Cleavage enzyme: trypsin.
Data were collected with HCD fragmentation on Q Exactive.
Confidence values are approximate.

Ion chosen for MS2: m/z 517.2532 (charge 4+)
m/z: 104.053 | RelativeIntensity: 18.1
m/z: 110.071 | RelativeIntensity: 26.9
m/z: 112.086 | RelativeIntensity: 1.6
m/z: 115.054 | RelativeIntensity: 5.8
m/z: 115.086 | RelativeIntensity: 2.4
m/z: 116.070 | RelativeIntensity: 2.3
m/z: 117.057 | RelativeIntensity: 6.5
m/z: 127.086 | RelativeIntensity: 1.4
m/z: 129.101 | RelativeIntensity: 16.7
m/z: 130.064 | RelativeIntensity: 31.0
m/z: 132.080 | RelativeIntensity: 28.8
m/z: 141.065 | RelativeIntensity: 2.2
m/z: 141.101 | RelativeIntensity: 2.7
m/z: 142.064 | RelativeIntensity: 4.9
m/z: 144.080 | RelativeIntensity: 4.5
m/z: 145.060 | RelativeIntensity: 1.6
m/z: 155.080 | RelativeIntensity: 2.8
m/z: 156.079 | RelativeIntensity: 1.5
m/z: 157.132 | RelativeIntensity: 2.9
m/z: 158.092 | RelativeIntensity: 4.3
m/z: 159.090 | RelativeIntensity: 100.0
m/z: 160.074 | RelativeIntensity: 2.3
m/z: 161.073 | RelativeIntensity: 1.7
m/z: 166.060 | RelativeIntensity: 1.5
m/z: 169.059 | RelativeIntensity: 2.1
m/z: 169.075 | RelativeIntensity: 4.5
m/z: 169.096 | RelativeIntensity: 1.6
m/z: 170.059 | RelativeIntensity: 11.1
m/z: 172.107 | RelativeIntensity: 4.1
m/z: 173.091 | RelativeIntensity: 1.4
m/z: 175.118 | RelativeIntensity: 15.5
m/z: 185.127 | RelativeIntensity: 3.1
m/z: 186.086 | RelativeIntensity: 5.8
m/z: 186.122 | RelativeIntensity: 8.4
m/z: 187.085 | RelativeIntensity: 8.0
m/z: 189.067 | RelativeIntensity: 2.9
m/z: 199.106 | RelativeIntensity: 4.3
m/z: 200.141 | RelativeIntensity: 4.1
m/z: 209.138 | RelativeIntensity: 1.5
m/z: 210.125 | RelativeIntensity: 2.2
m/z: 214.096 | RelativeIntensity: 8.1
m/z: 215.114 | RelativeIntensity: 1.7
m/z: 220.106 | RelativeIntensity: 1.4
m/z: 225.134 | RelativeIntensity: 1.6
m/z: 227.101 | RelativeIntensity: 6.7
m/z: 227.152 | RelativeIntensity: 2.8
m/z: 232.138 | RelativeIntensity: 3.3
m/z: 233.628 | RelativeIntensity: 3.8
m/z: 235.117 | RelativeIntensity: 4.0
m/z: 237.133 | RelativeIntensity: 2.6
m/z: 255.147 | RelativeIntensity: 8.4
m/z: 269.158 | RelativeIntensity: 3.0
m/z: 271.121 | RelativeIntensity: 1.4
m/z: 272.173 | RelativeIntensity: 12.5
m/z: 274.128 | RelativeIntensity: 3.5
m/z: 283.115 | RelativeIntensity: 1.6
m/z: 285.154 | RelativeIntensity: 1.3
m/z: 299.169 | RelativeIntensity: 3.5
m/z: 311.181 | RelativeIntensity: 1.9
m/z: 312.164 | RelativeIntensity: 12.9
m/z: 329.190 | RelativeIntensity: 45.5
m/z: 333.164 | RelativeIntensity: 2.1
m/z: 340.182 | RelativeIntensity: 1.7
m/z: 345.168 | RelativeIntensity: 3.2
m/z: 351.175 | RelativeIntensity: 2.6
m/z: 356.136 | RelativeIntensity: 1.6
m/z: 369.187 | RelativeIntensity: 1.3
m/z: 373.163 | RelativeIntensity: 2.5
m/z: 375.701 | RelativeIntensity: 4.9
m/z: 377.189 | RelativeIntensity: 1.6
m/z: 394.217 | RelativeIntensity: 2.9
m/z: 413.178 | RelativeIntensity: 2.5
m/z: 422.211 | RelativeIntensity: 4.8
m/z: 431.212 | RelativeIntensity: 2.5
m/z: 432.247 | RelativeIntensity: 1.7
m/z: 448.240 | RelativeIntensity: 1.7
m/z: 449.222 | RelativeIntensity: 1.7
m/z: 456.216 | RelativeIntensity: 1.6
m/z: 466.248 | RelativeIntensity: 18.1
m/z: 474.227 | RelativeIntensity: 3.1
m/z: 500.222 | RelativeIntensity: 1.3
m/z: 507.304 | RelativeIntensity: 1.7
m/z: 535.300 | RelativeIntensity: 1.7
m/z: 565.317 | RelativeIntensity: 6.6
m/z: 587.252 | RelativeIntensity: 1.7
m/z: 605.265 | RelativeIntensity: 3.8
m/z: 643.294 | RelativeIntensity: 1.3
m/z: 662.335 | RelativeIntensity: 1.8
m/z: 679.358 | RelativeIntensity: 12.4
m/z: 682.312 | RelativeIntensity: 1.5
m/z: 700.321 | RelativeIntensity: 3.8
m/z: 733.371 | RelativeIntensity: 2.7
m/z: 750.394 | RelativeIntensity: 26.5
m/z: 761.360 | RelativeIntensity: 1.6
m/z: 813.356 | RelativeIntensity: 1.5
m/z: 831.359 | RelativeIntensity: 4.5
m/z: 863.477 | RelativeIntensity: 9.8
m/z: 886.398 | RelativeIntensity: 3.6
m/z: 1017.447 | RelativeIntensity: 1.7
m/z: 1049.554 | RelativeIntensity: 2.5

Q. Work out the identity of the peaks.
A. 175.118 y1, 232.138 y2, 329.190 y3, 466.248 y4, 233.628 y4^2, 565.317 y5, 679.358 y6, 340.182 y6^2, 750.394 y7, 375.701 y7^2, 863.477 y8, 432.247 y8^2, 1049.554 y9, 189.067 b2, 605.265 b7, 831.359 b9, 1017.447 b10, 158.092 y1-NH3, 215.114 y2-NH3, 311.181 y3-H2O, 312.164 y3-NH3, 448.240 y4-H2O, 449.222 y4-NH3, 662.335 y6-NH3, 733.371 y7-NH3, 500.222 b6-H2O, 587.252 b7-H2O, 813.356 b9-H2O, 161.073 a2, 127.086 internal PG-CO, 145.060 internal GS, 155.080 internal PG, 157.132 internal IA-CO, 185.127 internal IA, 186.086 internal AN, 186.122 internal GK, 199.106 internal PE-CO, 209.138 internal VH-CO, 227.101 internal PE, 235.117 internal HP, 237.133 internal VH, 285.154 internal ANV, 299.169 internal IAN, 345.168 internal WW-CO, 351.175 internal NVH, 373.163 internal WW, 413.178 internal PEW, 422.211 internal ANVH, 104.053 Imm-M, 110.071 Imm-H, 112.086 Imm-R-NH3, 159.090 Imm-W

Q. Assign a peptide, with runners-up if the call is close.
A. MGSGKGSPEWWIANVHPGR - 99%